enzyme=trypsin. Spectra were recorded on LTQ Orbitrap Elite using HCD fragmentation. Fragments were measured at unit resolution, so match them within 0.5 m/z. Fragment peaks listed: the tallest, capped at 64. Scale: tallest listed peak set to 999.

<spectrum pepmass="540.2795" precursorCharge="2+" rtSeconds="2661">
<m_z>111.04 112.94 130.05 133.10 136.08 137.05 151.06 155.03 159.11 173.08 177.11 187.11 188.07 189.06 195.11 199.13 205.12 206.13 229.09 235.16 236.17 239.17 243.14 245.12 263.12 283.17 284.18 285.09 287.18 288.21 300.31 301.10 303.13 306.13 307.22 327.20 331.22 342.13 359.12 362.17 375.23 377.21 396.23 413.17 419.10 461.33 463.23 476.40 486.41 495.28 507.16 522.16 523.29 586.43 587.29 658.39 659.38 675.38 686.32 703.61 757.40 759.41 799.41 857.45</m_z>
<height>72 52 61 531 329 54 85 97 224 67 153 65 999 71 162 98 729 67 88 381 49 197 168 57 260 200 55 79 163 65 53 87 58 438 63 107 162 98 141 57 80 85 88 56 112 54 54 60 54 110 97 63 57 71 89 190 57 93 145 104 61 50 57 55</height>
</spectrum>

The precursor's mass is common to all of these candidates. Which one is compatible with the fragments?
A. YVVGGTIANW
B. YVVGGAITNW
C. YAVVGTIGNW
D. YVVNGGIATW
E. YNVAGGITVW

Answer: D (YVVNGGIATW).

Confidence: almost certain
Peak labels: 159.11: imm(W), 187.11: y1-H2O, 205.12: y1, 235.16: a2, 245.12: b2-H2O, 263.12: b2, 306.13: y2, 359.12: y3-H2O, 362.17: b3, 377.21: y3, 476.40: b4, 586.43: y6-H2O, 686.32: b7-NH3, 757.40: b8-NH3, 799.41: y8-H2O, 857.45: b9-H2O